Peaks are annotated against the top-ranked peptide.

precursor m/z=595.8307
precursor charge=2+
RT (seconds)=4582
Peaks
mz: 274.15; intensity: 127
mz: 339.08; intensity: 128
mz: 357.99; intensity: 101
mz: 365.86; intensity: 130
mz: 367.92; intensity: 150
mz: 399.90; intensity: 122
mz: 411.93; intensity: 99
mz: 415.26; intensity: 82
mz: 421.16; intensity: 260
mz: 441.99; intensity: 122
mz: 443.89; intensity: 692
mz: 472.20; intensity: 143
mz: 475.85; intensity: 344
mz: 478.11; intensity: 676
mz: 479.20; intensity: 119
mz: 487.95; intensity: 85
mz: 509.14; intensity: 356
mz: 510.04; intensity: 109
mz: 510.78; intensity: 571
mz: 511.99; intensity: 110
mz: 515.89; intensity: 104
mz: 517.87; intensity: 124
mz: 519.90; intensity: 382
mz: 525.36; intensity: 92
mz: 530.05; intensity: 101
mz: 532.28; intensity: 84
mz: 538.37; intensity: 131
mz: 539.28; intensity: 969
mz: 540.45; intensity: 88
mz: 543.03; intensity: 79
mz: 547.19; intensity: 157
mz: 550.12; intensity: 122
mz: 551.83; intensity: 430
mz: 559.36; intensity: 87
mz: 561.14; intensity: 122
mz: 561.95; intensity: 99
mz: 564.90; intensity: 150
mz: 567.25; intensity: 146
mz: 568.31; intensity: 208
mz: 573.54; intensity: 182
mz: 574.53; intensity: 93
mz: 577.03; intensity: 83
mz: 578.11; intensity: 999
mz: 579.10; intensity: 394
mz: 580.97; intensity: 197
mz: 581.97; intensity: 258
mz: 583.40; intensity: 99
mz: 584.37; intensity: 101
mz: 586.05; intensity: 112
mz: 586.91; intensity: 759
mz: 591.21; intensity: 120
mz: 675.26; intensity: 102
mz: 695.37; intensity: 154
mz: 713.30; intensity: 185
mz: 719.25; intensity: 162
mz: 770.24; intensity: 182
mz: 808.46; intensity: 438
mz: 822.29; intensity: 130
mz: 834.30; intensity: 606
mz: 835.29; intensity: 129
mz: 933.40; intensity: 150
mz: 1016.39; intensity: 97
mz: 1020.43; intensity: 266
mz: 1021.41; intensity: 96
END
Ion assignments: 274.15 is y2, 421.16 is y3, 478.11 is y4, 591.21 is y5, 719.25 is y6, 834.30 is y7, 933.40 is y8, 1020.43 is y9, 510.78 is y9^2+, 567.25 is y10^2+, 472.20 is b5, 713.30 is b7, 770.24 is b8, 1016.39 is b10, 339.08 is b4-H2O, 586.91 is precursor-H2O^2+, 479.20 is y4 isotope, 835.29 is y7 isotope, 1021.41 is y9 isotope
ID: GISVDQLGFVR - 99%
PTMs: none | Calculated mass: 1189.6455 Da | Mass error: +1.1 ppm | Explained intensity: 34% | Backbone bonds with an ion: 10 of 10 | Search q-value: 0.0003 | Protein's organism: Escherichia coli | Observed mass: 1189.647 Da | Residues the ladder does not order: none

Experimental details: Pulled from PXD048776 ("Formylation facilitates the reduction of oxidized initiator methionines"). The sample derives from Escherichia coli. The sample: method: C18 nanoLC, Orbitrap Fusion Lumos, positive mode, DDA CID. Proteins were proteolysed with trypsin. Peptides were fragmented with CID. Fragments were measured at unit resolution, so match them within 0.5 m/z.